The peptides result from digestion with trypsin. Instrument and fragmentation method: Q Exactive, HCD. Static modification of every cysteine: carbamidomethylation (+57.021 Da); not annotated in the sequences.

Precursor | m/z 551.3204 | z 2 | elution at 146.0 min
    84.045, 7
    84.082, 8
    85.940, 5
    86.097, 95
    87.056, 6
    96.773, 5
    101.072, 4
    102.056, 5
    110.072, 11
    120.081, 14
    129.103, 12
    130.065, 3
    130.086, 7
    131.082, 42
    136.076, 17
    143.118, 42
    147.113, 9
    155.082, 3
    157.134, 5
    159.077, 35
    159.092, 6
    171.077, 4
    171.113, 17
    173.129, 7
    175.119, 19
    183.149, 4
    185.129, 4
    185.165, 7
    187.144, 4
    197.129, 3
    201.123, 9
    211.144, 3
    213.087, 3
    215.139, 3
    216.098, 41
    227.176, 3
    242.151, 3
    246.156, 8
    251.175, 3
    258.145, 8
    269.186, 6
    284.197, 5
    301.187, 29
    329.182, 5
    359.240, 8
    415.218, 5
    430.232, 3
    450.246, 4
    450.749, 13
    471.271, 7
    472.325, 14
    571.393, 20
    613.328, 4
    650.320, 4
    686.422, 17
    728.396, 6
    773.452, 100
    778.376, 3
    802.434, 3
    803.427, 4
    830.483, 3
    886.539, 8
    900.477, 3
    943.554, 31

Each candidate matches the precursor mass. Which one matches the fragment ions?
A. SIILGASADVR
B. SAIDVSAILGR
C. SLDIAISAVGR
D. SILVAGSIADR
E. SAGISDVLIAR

Answer E: SAGISDVLIAR. b and y ions matched: 2 for A, 4 for B, 2 for C, 2 for D and 12 for E.

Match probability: 99%
Peak assignments: 175.119 y(1), 246.156 y(2), 359.240 y(3), 472.325 y(4), 571.393 y(5), 686.422 y(6), 773.452 y(7), 886.539 y(8), 943.554 y(9), 159.077 b(2), 216.098 b(3), 329.182 b(4), 131.082 a(2), 301.187 a(4), 143.118 int. GI-CO, 157.134 int. IA-CO, 171.113 int. GI, 173.129 int. IS-CO, 185.129 int. IA, 201.123 int. IS, 227.176 int. LI, 242.151 int. AGI, 258.145 int. GIS, 415.218 int. ISDV, 86.097 imm L/I